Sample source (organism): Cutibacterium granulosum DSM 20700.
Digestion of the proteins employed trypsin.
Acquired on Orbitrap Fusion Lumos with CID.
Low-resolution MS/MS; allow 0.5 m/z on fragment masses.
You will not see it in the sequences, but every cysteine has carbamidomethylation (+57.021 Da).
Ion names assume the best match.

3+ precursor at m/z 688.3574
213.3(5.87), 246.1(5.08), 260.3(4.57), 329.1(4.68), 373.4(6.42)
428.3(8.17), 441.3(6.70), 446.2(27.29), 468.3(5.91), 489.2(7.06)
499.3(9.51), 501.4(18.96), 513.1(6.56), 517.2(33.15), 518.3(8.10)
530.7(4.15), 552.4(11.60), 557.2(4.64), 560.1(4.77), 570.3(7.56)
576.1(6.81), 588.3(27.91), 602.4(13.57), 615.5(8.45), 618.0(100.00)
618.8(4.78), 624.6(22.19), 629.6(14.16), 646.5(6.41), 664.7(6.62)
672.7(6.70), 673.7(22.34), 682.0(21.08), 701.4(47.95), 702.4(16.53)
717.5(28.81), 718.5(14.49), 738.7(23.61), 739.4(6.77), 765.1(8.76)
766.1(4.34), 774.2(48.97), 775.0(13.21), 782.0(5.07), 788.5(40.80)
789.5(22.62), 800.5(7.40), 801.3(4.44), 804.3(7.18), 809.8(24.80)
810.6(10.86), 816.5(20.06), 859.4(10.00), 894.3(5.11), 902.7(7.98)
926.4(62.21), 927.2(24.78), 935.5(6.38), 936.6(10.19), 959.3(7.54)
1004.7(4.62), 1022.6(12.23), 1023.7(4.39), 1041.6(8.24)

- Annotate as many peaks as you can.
  260.3 is y_2 | 373.4 is y_3 | 501.4 is y_5 | 602.4 is y_6 | 717.5 is y_7 | 788.5 is y_8 | 935.5 is y_9 | 468.3 is y_9^2 | 1022.6 is y_10 | 624.6 is y_12^2 | 682.0 is y_13^2 | 738.7 is y_14^2 | 774.2 is y_15^2 | 809.8 is y_16^2 | 859.4 is y_17^2 | 446.2 is b_5 | 517.2 is b_6 | 588.3 is b_7 | 701.4 is b_8 | 816.5 is b_9 | 1041.6 is b_11 | 782.0 is b_16^2 | 810.6 is b_17^2 | 902.7 is b_19^2 | 959.3 is b_20^2 | 615.5 is y_12-H2O^2 | 765.1 is y_15-H2O^2 | 800.5 is y_16-H2O^2 | 329.1 is b_4-H2O | 428.3 is b_5-H2O | 499.3 is b_6-H2O | 570.3 is b_7-H2O | 629.6 is b_13-H2O^2 | 518.3 is b_6 M+1 | 702.4 is b_8 M+1 | 718.5 is y_7 M+1 | 789.5 is y_8 M+1 | 1023.7 is y_10 M+1

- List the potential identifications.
  GMSAVAALDPQSFADTGALLK (confident, 99%)